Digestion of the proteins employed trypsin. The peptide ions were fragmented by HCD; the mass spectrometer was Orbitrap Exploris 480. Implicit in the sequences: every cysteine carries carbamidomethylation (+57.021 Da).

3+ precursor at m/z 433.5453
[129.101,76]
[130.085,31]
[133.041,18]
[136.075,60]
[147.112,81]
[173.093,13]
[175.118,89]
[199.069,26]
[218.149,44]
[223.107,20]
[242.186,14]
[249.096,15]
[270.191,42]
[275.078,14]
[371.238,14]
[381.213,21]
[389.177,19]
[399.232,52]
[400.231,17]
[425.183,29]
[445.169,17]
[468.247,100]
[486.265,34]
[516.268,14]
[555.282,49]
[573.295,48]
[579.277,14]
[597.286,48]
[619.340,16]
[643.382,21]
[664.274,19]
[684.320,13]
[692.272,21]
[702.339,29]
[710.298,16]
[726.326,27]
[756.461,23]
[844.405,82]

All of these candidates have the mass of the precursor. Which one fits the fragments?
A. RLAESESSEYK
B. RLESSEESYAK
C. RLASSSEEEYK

Chosen: B (RLESSEESYAK). The matched b and y ions number 2 for A, 11 for B and 2 for C.

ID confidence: almost certain
Ion assignments:
  129.101 y(1)-H2O+
  130.085 y(1)-NH3+
  136.075 immonium Y
  147.112 y(1)+
  218.149 y(2)+
  270.191 b(2)+
  371.238 a(3)+
  381.213 y(3)+
  399.232 b(3)+
  468.247 y(4)+
  486.265 b(4)+
  555.282 b(5)-H2O+
  573.295 b(5)+
  579.277 y(5)-H2O+
  597.286 y(5)+
  684.320 b(6)-H2O+
  702.339 b(6)+
  726.326 y(6)+